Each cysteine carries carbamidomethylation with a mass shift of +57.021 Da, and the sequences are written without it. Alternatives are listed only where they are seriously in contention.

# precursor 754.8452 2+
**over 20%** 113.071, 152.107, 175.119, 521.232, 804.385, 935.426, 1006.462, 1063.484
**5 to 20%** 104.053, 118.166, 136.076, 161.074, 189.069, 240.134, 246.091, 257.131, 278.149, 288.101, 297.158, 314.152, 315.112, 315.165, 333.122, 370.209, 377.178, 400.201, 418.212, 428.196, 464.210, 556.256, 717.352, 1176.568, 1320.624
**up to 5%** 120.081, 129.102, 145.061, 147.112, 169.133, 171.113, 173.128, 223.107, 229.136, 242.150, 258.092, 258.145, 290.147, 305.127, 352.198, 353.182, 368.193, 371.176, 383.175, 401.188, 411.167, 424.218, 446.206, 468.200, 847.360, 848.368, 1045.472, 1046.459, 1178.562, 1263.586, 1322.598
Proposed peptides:
* GMGSLGAMSK[+68.0262]GSSDR (secure)
Mods: crotonylation on K10
Chemical formula: C59H101N19O23S2
Theoretical neutral mass: 1507.6759 Da
Explained intensity: 72%
Bonds covered: 13 of 14
From protein: Inosine-5'-monophosphate dehydrogenase (guaB, P0ADG8)
Location: 387-401
Taxon: Escherichia coli
Observed mass: 1507.676 Da
Order not fixed by the main ion series: G1-M2
Fragment ions: immonium M at 104.053; internal-GS at 145.061; a2 at 161.074; internal-LG at 171.113; y1 at 175.119; b2 at 189.069; internal-GSL-H2O at 240.134; internal-LGA at 242.150; b3 at 246.091; internal-GSL at 258.145; y2 at 290.147; a4 at 305.127; b4-H2O at 315.112; internal-GSLG at 315.165; b4 at 333.122; y3 at 377.178; a5 at 418.212; b5-H2O at 428.196; b5 at 446.206; y4 at 464.210; y5 at 521.232; b7-H2O at 556.256; y6 at 717.352; y7 at 804.385; y8 at 935.426; y9 at 1006.462; b11 at 1045.472; y10-NH3 at 1046.459; y10 at 1063.484; y11 at 1176.568; y13 at 1320.624

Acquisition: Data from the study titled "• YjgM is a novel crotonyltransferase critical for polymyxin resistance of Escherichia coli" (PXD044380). The sample analysed here came from Escherichia coli. Sample details: material: whole-cell protein; genotype: wild type; extract: crotonyl-lysine peptide enrichment. Proteolytic enzyme: trypsin. The peptide ions were fragmented by HCD; the mass spectrometer was Q Exactive.